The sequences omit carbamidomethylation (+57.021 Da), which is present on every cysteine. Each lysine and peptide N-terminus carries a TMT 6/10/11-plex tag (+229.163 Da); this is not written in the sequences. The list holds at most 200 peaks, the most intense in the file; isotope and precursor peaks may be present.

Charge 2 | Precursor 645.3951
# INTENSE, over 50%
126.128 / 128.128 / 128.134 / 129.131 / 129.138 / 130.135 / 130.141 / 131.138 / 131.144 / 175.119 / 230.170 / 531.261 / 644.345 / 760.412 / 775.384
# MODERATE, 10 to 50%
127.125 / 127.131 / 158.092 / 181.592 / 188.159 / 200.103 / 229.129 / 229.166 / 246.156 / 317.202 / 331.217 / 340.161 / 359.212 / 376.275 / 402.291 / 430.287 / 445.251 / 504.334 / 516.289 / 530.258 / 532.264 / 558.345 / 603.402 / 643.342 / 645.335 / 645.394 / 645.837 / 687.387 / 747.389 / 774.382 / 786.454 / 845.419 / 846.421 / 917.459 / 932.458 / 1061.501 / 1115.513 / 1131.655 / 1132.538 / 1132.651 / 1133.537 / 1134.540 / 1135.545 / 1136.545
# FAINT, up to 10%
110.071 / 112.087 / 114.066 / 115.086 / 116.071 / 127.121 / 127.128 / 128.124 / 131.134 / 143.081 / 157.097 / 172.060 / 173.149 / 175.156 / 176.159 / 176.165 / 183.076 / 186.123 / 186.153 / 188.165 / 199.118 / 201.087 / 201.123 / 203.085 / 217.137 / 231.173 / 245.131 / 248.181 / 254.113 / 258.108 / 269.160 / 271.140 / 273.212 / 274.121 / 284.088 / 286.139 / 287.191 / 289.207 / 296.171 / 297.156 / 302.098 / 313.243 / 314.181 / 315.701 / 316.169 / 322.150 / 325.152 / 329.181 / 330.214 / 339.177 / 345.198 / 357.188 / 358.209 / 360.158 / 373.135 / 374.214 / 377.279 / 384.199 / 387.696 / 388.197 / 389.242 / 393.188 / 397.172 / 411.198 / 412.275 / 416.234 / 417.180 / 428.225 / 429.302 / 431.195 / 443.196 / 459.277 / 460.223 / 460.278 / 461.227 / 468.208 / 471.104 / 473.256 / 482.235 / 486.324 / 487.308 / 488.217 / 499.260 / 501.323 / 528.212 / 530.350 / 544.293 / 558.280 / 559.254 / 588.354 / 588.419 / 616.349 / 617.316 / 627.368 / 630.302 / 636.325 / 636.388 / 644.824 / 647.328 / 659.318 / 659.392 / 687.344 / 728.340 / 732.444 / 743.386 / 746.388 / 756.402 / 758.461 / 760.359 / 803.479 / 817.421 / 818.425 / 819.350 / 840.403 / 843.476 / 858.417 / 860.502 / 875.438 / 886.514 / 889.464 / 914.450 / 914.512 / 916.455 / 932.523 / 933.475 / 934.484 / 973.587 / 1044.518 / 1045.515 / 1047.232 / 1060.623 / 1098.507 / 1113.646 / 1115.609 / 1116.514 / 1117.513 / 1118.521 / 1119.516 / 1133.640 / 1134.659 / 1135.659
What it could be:
#1 SIQEVQK: 0.99
Calculated monoisotopic mass: 1288.7756 Da
Precursor mass error: +0.0 ppm
Matched intensity: 43%
Residues the ladder does not order: none
Fragment matches:
* 130.141 = reporter
* 230.170 = whole tag
* 129.131 = reporter
* 128.134 = reporter
* 130.135 = reporter
* 129.138 = reporter
* 131.144 = reporter
* 128.128 = reporter
* 131.138 = reporter
* 126.128 = reporter
* 127.131 = reporter
* 127.125 = reporter
* 687.387 = b4
* 645.394 = p 2+
* 317.202 = b1
* 376.275 = y1
* 558.345 = b3
* 504.334 = y2
* 430.287 = b2
* 786.454 = b5
* 603.402 = y3
* 402.291 = a2
* 289.207 = a1
* 732.444 = y4
* 659.392 = a4
* 758.461 = a5
* 843.476 = y5-NH3
* 487.308 = y2-NH3
* 914.512 = b6
* 860.502 = y5
* 973.587 = y6
* 530.350 = a3
* 231.173 = whole tag isotope
* 636.388 = p-H2O 2+
* 358.209 = y4-NH3 2+
* 127.121 = reporter
* 412.275 = b2-H2O
* 127.128 = reporter
* 131.134 = reporter
* 886.514 = a6
* 128.124 = reporter
* 486.324 = y2-H2O
* 377.279 = y1 isotope
Probable co-eluting peptide: EGDLMAAQAR (2+, m/z 645.84): y1 175.119, y2 246.156, y3 374.214, b2 416.234, y4 445.251, y5 516.289, b3 531.261, b4 644.345, y6 647.328, y7 760.412, b5 775.384, b6 846.421, y8 875.438, b7 917.459, y9 932.458, b8 1045.515

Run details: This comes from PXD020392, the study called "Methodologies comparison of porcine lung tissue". Derived from Sus scrofa domesticus. The study compares lung proteomes of control pigs and pigs that breathed hydrogen sulfide, using this as a test case for MS2, SPS-MS3 and real-time-search MS3 acquisition of TMT-labelled peptides. All conditions are pooled in one TMT 11-plex, so each run holds a mix of control and H2S samples and differs only in acquisition method. Sample conditions: material: lung tissue; tmt mix: control and hydrogen sulfide inhalation lung samples; fraction: fraction 4. Digestion protease: trypsin. The instrument in this experiment was Orbitrap Fusion Lumos; ions were fragmented by HCD.